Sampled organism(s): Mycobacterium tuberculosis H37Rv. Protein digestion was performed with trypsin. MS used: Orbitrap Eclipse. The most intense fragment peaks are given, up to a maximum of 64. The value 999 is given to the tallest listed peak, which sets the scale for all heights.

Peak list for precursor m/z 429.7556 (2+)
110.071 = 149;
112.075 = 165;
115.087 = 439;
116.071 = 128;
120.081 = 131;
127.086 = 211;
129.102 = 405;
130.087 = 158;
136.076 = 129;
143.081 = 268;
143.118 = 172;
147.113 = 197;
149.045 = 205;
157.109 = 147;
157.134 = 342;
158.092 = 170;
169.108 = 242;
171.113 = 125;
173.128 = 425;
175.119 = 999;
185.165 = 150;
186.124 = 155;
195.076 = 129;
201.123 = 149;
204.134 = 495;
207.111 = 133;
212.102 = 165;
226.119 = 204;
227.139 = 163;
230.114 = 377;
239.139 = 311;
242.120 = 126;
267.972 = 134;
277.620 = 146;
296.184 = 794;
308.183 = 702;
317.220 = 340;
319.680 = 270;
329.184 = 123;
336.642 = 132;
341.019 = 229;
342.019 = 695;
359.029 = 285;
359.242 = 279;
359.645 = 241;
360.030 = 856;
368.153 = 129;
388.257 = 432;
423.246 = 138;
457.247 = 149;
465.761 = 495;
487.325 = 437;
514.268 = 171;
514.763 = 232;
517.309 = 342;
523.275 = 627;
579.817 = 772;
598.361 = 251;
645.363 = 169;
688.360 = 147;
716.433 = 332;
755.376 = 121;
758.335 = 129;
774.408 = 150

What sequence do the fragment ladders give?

The precursor is at m/z 429.7556, its charge is 2+, and its neutral mass is 857.497 Da.

Here is the y series, read from the C-terminus and starting from water plus a proton (19.018):
y1 147.113: +128.095 = K
y2 204.134: +57.021 = G
y3 317.220: +113.086 = L/I
y4 388.257: +71.037 = A
y5 487.325: +99.068 = V
y7 716.433: +229.108 = a mass that would fit Q + T
From: last y ion; to: whole peptide (MH+); difference: 142.07 = possibly A + A

Putting the steps together: {142.07}{229.108}VALGK. This is not a full sequence. Each L may be isoleucine.

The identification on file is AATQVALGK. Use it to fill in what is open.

Gap 142.07 -> AA (142.074)
Gap 229.108 -> TQ (229.106)
Calculated mass 857.497 Da; observed 857.497 Da.

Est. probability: 0.99
Identified fragments: a2 115.087 | y1-H2O 129.102 | y1-NH3 130.087 | b2 143.081 | y1 147.113 | y2-H2O 186.124 | y2 204.134 | b3-H2O 226.119 | y3 317.220 | y4 388.257 | y5 487.325 | y6-NH3 598.361 | y7 716.433